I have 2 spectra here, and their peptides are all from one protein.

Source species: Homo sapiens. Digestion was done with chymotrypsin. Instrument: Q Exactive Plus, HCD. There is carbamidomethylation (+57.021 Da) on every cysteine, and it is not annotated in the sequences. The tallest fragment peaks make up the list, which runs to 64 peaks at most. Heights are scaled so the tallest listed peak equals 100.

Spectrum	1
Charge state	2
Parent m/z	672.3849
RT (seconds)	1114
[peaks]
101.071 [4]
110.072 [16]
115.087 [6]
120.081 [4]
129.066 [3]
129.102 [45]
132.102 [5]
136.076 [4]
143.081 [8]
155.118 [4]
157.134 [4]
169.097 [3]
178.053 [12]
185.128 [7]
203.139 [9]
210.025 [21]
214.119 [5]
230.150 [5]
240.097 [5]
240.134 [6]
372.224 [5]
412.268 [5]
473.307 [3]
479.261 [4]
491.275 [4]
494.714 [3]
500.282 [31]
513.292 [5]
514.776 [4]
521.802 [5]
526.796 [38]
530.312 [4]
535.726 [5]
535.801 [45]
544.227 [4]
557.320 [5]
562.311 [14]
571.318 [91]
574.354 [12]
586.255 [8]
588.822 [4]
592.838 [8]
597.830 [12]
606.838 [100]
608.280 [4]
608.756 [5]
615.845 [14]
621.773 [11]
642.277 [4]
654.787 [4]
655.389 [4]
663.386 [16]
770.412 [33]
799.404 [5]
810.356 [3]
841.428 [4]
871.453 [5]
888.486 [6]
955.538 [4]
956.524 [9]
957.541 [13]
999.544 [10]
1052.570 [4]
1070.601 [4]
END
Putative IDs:
  IAARKDDTKAAAL	very strong
Ions assigned: 115.087 [AA-CO internal], 132.102 [y1], 143.081 [AA internal], 157.134 [a2], 185.128 [b2], 203.139 [y2], 214.119 [AAA internal], 230.150 [TK internal], 372.224 [TKAA internal], 412.268 [b4], 473.307 [y5], 491.275 [b9-H2O++], 500.282 [b9++], 526.796 [b10-H2O++], 535.801 [b10++], 562.311 [b11-H2O++], 571.318 [b11++], 574.354 [y6], 597.830 [b12-H2O++], 606.838 [b12++], 615.845 [y12++], 655.389 [b6], 663.386 [parent-H2O++], 770.412 [b7], 871.453 [b8], 999.544 [b9], 1052.570 [b10-H2O], 1070.601 [b10]

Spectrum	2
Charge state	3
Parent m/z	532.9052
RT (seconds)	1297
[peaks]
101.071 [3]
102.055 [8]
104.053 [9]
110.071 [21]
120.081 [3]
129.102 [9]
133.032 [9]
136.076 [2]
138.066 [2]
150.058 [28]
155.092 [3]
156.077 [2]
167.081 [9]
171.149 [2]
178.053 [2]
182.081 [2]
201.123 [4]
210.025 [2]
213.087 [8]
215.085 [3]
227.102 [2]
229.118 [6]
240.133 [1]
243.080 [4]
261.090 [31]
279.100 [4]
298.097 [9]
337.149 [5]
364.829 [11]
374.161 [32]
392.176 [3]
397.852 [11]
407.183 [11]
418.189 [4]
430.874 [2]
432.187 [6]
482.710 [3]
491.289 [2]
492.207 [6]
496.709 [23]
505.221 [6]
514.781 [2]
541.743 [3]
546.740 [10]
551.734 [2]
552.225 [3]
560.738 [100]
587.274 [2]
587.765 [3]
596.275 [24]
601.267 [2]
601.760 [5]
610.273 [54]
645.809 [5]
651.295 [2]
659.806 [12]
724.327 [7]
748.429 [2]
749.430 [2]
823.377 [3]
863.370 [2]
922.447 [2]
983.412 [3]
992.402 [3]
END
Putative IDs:
  HCGARSGHEQVVEM	very strong
Ions assigned: 101.071 [Q immonium], 102.055 [E immonium], 104.053 [M immonium], 110.071 [H immonium], 150.058 [y1], 201.123 [VE-CO internal], 229.118 [VE internal], 261.090 [y2-H2O], 279.100 [y2], 298.097 [b2], 432.187 [b8++], 496.709 [b9++], 551.734 [b10-H2O++], 552.225 [b10-NH3++], 560.738 [b10++], 601.267 [b11-H2O++], 601.760 [b11-NH3++], 610.273 [b11++], 651.295 [b12-NH3++], 659.806 [b12++], 724.327 [b13++], 863.370 [b8], 992.402 [b9]

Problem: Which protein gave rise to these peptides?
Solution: Ankyrin-3 (ANK3, Q12955).